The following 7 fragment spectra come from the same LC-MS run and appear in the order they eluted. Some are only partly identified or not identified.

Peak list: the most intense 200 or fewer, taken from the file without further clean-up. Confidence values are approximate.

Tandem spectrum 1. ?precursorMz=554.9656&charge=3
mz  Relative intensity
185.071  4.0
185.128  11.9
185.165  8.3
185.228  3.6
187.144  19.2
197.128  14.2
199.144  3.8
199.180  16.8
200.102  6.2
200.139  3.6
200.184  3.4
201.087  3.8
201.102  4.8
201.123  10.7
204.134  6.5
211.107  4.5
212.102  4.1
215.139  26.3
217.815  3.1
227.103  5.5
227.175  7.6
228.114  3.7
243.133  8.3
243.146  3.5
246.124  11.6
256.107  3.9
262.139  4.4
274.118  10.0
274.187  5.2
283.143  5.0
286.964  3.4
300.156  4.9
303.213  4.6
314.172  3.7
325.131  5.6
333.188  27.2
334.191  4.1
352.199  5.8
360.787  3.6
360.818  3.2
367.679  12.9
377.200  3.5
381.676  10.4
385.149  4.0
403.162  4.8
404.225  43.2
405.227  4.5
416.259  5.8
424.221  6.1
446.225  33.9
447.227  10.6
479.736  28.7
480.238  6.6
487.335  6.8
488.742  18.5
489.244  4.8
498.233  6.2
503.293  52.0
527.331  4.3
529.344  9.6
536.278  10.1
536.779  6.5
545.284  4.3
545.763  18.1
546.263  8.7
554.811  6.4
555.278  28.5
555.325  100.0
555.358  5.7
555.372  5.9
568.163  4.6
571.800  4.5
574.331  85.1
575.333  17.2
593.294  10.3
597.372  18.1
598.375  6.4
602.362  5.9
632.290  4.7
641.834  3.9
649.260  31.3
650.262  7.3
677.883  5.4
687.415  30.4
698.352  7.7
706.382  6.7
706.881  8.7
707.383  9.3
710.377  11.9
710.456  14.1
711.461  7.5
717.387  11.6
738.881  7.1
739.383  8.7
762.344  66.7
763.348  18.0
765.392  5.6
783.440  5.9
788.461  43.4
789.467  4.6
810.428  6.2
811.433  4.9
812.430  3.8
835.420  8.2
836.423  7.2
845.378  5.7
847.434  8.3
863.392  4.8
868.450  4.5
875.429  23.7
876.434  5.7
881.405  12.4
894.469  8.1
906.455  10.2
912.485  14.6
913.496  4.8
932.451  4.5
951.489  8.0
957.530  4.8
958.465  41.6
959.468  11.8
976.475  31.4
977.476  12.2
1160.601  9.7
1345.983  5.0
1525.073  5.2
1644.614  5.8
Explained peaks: 185.128 (int(IA)), 187.144 (int(IT-CO)), 197.128 (int(IT-H2O)), 199.180 (int(II-CO)), 200.184 (int(II-CO) isotope), 215.139 (int(IT)), 227.175 (int(II)), 243.146 (y5-H2O²⁺), 325.131 (b5²⁺), 333.188 (y3), 334.191 (y3 isotope), 381.676 (b6²⁺), 404.225 (y4), 405.227 (y4 isotope), 479.736 (b8-H2O²⁺), 480.238 (b8-H2O²⁺ isotope), 488.742 (b8²⁺), 489.244 (b8²⁺ isotope), 503.293 (y5), 536.278 (b9-H2O²⁺), 536.779 (b9-H2O²⁺ isotope), 545.284 (b9²⁺), 571.800 (b10-H2O²⁺), 574.331 (y6), 575.333 (y6 isotope), 649.260 (b5), 650.262 (b5 isotope), 687.415 (y7), 698.352 (b6-CH4SO), 762.344 (b6), 763.348 (b6 isotope), 788.461 (y8), 789.467 (y8 isotope), 811.433 (b7-CH4SO), 812.430 (b7-CH4SO isotope), 847.434 (a7), 875.429 (b7), 876.434 (b7 isotope), 958.465 (b8-H2O), 959.468 (b8-H2O isotope), 976.475 (b8), 977.476 (b8 isotope), 1160.601 (b10)
Proposed peptide: M[Oxidation]SREEIITIAVAGTR
Assignment confidence: 99%
Lower-ranked matches: none close
Likely co-fragmented peptide: IEGGM[Oxidation]AKEDAILAAVR (3+, m/z 553.96): 243.133 (b2), 274.187 (y2), 300.156 (b3), 416.259 (y4), 529.344 (y5), 957.530 (y9)

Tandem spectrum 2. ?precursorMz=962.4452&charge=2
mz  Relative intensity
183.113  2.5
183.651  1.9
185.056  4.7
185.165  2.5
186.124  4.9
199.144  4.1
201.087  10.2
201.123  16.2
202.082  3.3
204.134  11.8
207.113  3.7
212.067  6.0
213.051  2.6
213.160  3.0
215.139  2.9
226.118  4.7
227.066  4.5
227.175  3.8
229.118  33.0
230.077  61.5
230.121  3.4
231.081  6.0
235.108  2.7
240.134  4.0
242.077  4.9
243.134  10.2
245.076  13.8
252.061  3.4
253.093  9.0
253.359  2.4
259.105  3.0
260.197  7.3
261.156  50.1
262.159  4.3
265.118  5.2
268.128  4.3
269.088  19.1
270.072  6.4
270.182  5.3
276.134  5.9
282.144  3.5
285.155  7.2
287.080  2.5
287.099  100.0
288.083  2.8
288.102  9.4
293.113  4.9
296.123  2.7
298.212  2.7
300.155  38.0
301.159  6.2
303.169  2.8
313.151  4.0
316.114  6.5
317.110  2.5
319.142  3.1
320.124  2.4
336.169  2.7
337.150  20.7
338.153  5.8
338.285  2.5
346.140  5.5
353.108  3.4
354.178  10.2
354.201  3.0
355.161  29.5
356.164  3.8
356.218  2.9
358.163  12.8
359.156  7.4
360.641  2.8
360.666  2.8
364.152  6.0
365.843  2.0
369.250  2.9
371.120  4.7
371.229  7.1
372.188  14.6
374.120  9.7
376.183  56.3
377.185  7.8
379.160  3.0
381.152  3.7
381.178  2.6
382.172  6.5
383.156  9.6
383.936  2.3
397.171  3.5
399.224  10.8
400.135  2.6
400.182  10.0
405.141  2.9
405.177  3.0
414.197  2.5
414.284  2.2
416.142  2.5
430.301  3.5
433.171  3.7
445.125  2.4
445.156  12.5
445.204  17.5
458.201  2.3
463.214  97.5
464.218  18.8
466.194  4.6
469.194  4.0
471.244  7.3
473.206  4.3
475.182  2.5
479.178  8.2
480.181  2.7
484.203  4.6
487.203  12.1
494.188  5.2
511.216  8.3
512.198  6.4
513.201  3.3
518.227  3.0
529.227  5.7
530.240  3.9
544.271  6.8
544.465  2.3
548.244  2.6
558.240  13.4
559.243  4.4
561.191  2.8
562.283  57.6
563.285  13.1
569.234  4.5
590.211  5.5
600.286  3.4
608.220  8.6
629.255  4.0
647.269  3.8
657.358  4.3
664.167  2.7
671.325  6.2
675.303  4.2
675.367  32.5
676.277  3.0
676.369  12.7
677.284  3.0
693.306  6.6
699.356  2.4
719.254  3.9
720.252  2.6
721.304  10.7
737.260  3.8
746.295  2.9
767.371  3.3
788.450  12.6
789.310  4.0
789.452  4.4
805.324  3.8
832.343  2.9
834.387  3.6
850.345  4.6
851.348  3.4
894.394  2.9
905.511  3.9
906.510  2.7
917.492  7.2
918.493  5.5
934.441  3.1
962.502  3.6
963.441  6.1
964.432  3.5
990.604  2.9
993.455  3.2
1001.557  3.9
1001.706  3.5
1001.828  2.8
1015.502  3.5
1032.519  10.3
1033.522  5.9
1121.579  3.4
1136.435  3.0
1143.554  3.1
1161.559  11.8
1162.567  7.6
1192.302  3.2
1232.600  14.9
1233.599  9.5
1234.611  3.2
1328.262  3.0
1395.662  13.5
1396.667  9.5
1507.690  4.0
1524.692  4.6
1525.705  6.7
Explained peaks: 201.123 (a2), 229.118 (b2), 230.121 (b2 isotope), 376.183 (b3), 377.185 (b3 isotope), 675.303 (y6), 693.306 (b6)
Proposed peptide: IDFTDTVFYFSLGHDF
Assignment confidence: 45%
Lower-ranked matches: DNGLEYAEDEIIVSNGGK with an M+1 precursor, probability 10%
More than one sequence is compatible with the scan.
Likely co-fragmented peptide: VEAVVVSTQHDPEPAGM[Oxidation]SEAEFQAVIK (3+, m/z 962.14): 260.197 (y2), 300.155 (b3), 399.224 (b4), 430.301 (y4), 905.511 (y8), 1121.579 (y10)

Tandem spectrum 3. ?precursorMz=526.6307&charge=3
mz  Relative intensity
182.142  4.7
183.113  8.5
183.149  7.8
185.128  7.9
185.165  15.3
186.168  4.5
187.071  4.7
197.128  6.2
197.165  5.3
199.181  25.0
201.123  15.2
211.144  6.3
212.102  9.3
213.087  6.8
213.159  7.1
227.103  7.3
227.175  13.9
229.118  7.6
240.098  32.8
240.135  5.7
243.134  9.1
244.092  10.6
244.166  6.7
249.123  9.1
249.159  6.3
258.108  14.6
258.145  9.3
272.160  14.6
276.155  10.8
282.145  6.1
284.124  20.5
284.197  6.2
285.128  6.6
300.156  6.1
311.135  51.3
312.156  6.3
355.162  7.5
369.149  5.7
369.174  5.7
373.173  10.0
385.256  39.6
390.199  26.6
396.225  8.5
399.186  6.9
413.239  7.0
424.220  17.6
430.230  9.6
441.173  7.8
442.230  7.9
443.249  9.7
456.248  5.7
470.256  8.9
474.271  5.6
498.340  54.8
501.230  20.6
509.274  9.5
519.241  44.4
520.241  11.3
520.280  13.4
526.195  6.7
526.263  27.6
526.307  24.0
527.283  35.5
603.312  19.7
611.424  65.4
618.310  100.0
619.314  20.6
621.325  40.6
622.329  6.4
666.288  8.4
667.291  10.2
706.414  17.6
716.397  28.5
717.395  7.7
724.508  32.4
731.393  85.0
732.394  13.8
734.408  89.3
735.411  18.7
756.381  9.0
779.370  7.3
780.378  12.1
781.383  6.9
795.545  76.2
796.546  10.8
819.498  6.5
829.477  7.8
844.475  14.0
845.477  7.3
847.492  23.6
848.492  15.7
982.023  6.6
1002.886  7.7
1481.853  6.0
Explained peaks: 258.145 (y2-H2O), 276.155 (y2), 373.173 (y3-NH3), 390.199 (y3), 443.249 (int(IDTL)), 456.248 (int(IVEN)), 501.230 (y4-H2O), 519.241 (y4), 520.241 (y4 isotope), 520.280 (b4), 603.312 (b5-H2O), 618.310 (y5), 619.314 (y5 isotope), 621.325 (b5), 622.329 (b5 isotope), 706.414 (a6), 716.397 (b12²⁺), 731.393 (y6), 732.394 (y6 isotope), 734.408 (b6), 735.411 (b6 isotope), 819.498 (a7), 829.477 (b7-H2O), 844.475 (y7), 845.477 (y7 isotope), 847.492 (b7), 848.492 (b7 isotope)
Proposed peptide: KYIDTLIIVENEK
Assignment confidence: 99%
Lower-ranked matches: none close

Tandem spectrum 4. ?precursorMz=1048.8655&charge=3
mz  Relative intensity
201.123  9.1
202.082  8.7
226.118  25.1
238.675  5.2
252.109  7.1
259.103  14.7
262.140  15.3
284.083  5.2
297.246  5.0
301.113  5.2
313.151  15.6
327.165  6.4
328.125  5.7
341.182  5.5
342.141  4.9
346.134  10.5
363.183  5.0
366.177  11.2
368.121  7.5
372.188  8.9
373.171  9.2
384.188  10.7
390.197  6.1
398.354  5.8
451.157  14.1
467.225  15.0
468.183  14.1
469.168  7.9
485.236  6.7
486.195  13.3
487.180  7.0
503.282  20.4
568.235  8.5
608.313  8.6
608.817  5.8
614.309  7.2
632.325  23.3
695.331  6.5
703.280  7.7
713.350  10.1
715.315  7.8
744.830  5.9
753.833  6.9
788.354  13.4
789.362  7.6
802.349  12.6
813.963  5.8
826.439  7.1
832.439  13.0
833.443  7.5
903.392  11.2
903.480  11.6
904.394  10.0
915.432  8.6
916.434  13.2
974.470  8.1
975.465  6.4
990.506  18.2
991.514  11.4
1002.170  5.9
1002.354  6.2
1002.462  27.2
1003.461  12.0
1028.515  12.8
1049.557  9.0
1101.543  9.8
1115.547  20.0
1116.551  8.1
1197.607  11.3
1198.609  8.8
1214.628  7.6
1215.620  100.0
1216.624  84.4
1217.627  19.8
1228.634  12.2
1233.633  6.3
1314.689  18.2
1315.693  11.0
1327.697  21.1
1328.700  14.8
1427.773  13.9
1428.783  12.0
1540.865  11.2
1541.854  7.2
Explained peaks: 201.123 (int(TV)), 202.082 (int(NS)), 226.118 (int(PQ)), 252.109 (int(NH)), 259.103 (b3), 262.140 (y2), 313.151 (int(PQS)), 328.125 (b4-H2O), 346.134 (b4), 372.188 (y3-H2O), 373.171 (y3-NH3), 384.188 (int(PQSA)), 390.197 (y3), 485.236 (int(PQSAT)), 486.195 (b6-H2O), 487.180 (b6-NH3), 503.282 (y4), 608.313 (y11²⁺), 608.817 (y11²⁺ isotope), 614.309 (y5-H2O), 632.325 (y5), 832.439 (y7), 833.443 (y7 isotope), 903.480 (y8), 990.506 (y9), 991.514 (y9 isotope), 1101.543 (y10-NH3), 1197.607 (y11-H2O), 1198.609 (y11-H2O isotope), 1215.620 (y11), 1216.624 (y11 isotope), 1217.627 (y11 2nd isotope), 1314.689 (y12), 1315.693 (y12 isotope), 1427.773 (y13), 1428.783 (y13 isotope), 1540.865 (y14)
Proposed peptide: SGNSGTVSLSSNYNHVILVPQSATVELQDK
Assignment confidence: 90%
Lower-ranked matches: none close

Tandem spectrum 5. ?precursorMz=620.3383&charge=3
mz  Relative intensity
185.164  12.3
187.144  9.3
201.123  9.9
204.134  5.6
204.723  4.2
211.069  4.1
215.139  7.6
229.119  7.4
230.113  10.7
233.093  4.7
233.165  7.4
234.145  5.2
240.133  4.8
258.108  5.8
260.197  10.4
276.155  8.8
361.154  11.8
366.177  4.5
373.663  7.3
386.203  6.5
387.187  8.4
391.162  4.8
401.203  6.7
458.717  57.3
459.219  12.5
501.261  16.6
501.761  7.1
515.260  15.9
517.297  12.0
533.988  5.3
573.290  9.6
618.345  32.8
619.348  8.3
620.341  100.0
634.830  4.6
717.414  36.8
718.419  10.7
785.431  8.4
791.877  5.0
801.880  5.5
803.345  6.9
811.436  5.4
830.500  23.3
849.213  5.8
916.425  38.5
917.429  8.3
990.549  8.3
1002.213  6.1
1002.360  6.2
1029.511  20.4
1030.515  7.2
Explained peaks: 187.144 (int(TL-CO)), 201.123 (int(VT)), 215.139 (int(TL)), 229.119 (int(LD)), 230.113 (int(QE-CO)), 258.108 (int(QE)), 276.155 (y2), 366.177 (int(HLD)), 386.203 (y3-H2O), 387.187 (y3-NH3), 401.203 (b7²⁺), 458.717 (b8²⁺), 459.219 (b8²⁺ isotope), 515.260 (b9²⁺), 517.297 (y4), 573.290 (b5), 618.345 (y5), 619.348 (y5 isotope), 620.341 (precursor³⁺), 717.414 (y6), 718.419 (y6 isotope), 830.500 (y7), 916.425 (b8), 917.429 (b8 isotope), 1029.511 (b9), 1030.515 (b9 isotope)
Proposed peptide: LGHQHLDDILVTLQEK
Assignment confidence: 99%
Lower-ranked matches: none close

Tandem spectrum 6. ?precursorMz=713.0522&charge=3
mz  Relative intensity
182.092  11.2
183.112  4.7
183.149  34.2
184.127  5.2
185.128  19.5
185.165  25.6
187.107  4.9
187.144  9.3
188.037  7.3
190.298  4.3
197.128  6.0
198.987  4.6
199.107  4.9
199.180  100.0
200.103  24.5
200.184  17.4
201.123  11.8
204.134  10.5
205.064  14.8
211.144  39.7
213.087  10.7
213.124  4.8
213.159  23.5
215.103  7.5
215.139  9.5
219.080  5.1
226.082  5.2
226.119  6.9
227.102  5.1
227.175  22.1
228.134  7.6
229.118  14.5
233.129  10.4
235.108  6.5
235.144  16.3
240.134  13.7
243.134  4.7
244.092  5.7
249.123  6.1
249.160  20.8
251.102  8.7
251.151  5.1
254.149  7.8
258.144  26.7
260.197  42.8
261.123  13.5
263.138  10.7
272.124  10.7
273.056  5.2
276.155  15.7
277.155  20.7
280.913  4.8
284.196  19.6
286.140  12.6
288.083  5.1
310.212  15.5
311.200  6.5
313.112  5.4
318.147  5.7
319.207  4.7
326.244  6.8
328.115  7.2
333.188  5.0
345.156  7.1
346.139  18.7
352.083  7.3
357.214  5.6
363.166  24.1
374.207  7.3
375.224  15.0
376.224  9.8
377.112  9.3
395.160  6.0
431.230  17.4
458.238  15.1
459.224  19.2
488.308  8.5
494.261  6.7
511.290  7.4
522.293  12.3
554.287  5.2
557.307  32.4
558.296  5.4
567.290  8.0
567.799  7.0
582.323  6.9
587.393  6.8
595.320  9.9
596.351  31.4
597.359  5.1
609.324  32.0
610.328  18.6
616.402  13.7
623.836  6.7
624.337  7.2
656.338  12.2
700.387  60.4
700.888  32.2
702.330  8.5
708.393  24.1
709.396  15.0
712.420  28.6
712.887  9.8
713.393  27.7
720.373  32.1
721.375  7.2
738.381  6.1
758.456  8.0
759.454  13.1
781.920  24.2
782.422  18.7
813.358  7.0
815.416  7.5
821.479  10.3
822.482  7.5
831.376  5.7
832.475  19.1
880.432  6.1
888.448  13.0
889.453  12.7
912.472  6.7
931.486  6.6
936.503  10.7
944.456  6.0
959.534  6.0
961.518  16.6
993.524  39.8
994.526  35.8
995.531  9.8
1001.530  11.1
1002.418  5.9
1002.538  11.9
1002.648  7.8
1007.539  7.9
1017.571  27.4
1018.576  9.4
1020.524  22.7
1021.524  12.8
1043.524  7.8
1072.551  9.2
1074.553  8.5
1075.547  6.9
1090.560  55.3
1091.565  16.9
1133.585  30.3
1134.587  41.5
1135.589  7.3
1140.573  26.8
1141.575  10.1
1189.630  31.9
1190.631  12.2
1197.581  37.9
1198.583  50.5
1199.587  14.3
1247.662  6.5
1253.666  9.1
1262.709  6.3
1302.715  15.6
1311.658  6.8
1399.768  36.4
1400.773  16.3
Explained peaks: 182.092 (b2-H2O), 200.103 (b2), 260.197 (y2), 310.212 (int(PLV)), 345.156 (b3-H2O), 346.139 (b3-NH3), 357.214 (y3-H2O), 363.166 (b3), 374.207 (int(YPL)), 375.224 (y3), 376.224 (int(YIV)), 458.238 (b4-H2O), 459.224 (b4-NH3), 488.308 (y4), 557.307 (b5-H2O), 558.296 (b5-NH3), 595.320 (y10²⁺), 616.402 (y5), 700.387 (y12²⁺), 700.888 (y12²⁺ isotope), 720.373 (b6-H2O), 721.375 (b6-H2O isotope), 738.381 (b6), 781.920 (y13²⁺), 782.422 (y13²⁺ isotope), 832.475 (y7), 931.486 (b8-NH3), 961.518 (y8), 1072.551 (y9-H2O), 1090.560 (y9), 1091.565 (y9 isotope), 1189.630 (y10), 1190.631 (y10 isotope), 1302.715 (y11), 1399.768 (y12), 1400.773 (y12 isotope)
Proposed peptide: QAYIVYPLVEESEKIDLK
Assignment confidence: 99%
Lower-ranked matches: none close
Likely co-fragmented peptide: ILGM[Oxidation]GDIVSFVEK (2+, m/z 712.38): 227.175 (b2), 276.155 (y2), 284.196 (b3), 431.230 (b4), 522.293 (y4), 609.324 (y5), 708.393 (y6), 821.479 (y7), 936.503 (y8), 993.524 (y9), 1197.581 (y11)

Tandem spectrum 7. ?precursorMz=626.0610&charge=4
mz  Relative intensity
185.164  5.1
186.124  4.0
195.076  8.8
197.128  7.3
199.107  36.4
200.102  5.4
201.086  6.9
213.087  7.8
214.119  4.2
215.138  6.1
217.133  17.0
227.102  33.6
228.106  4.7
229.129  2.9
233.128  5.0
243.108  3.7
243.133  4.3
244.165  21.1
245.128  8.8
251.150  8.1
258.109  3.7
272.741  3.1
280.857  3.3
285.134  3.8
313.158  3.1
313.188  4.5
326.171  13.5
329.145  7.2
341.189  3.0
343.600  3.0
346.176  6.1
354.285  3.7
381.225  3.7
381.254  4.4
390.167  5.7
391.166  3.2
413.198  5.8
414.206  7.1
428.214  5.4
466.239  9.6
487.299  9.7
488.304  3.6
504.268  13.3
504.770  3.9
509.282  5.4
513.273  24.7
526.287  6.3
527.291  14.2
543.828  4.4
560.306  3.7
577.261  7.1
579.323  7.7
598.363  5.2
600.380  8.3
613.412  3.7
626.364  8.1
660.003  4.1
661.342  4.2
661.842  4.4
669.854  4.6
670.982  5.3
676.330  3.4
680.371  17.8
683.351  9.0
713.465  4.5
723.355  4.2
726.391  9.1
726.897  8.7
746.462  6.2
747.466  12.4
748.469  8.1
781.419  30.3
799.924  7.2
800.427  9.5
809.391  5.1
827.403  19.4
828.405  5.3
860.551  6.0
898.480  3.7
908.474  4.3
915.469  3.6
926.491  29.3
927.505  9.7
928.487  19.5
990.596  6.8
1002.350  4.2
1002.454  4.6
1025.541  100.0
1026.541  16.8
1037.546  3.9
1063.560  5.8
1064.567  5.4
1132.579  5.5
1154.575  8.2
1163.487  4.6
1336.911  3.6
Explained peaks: 200.102 (b3), 244.165 (y2), 329.145 (b4), 381.225 (y3), 513.273 (b6), 661.342 (y11-NH3²⁺), 661.842 (y11-NH3²⁺ isotope), 669.854 (y11²⁺), 726.391 (y12²⁺), 726.897 (y12²⁺ isotope), 799.924 (y13²⁺), 800.427 (y13²⁺ isotope), 926.491 (y8), 1063.560 (y9), 1064.567 (y9 isotope)
Proposed peptide: AGAEIANM[Oxidation]EFIQFHPTSLFHPK
Assignment confidence: 90%
Lower-ranked matches: none close

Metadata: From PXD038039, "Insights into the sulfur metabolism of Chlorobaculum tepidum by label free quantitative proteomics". Species sampled: Chlorobaculum tepidum TLS. Conditions of this sample: material: whole cell lysate; time: 20 hours post incubation. The peptides result from digestion with trypsin. Fragmentation was carried out by HCD.